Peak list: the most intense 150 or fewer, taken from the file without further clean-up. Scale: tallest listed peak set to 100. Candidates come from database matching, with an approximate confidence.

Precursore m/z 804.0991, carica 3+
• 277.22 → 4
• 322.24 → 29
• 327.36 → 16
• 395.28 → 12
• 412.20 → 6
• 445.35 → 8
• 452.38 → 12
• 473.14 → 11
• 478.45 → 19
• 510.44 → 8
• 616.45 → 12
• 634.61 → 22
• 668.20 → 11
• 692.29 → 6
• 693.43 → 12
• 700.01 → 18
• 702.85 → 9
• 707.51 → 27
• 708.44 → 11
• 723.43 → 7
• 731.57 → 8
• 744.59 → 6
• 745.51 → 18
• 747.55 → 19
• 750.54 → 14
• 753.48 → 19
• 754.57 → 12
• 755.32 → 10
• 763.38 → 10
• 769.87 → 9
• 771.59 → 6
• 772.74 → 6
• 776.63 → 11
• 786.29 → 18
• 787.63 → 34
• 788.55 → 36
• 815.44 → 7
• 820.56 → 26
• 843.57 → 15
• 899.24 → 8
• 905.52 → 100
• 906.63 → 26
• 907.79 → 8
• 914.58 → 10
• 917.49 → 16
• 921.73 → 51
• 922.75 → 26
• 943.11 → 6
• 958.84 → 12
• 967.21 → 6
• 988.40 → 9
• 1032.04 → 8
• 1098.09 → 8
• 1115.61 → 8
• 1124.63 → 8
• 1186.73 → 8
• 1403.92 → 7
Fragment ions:
| m/z | ion |
|---|---|
| 478.45 | y4 |
| 707.51 | y6 |
| 820.56 | y7 |
| 921.73 | y8 |
| 753.48 | y13++ |
| 747.55 | y20+++ |
| 327.36 | b3 |
| 693.43 | b6 |
| 905.52 | b8 |
| 1115.61 | b10 |
| 745.51 | b13++ |
| 967.21 | b17++ |
| 744.59 | y13-H2O++ |
| 843.57 | b15-H2O++ |
| 708.44 | y6 M+1 |
| 906.63 | b8 M+1 |
| 922.75 | y8 M+1 |
Interpretation: [+57.0215]-IGVDNHVLPLDC[+57.0215]VTLQTFLAK
Confidence in the match: very low, 30%
Other candidates: none of these (medium, 70%)
Precursor neutral mass: 2409.275 Da

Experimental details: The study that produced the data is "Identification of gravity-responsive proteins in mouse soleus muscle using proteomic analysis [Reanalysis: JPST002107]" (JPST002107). The biological material was derived from Mus musculus. Enzyme used for proteolysis: trypsin. Run on LTQ Orbitrap Elite. Low-resolution MS/MS; allow 0.5 m/z on fragment masses.